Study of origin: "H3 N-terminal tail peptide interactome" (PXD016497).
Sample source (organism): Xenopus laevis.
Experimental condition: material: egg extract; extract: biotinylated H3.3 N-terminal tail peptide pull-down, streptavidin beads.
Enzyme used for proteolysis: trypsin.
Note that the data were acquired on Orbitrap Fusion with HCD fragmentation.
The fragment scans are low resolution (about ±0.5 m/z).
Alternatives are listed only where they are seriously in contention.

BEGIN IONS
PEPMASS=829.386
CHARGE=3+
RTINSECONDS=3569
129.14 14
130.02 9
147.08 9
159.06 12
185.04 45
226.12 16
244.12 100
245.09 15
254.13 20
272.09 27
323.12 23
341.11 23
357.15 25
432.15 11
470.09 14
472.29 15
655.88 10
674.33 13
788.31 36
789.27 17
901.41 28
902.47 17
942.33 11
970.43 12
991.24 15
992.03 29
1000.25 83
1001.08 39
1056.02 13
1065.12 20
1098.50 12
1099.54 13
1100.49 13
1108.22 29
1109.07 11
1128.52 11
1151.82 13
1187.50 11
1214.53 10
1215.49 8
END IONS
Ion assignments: 129.14: y1-H2O | 147.08: y1 | 159.06: imm(W) | 185.04: b2 | 226.12: y2-H2O | 244.12: y2 | 254.13: b3-H2O | 272.09: b3 | 341.11: b4-H2O | 357.15: y3 | 470.09: b5-H2O | 472.29: y4 | 655.88: b12-H2O 2+ | 674.33: y6 | 788.31: y7 | 789.27: y7 isotope | 901.41: y8 | 902.47: y8 isotope | 1000.25: y17 2+ | 1108.22: y19 2+ | 1151.82: y20 2+ | 1187.50: y21 2+ | 1214.53: b11 | 1215.49: b11 isotope
Assignment: (+42.01)-AASSEPAREWSNEQLNSDDLPK
Probability correct: 99%
Mods: acetylation on the N-terminus
Calculated monoisotopic mass: 2485.1357 Da
Intensity explained: 70%
Protein: peptidylprolyl isomerase (fkbp3.L, Q3B8M1)
Stretches of unproven order: S4-E5, P6-S11, N12-Q14, S17-D18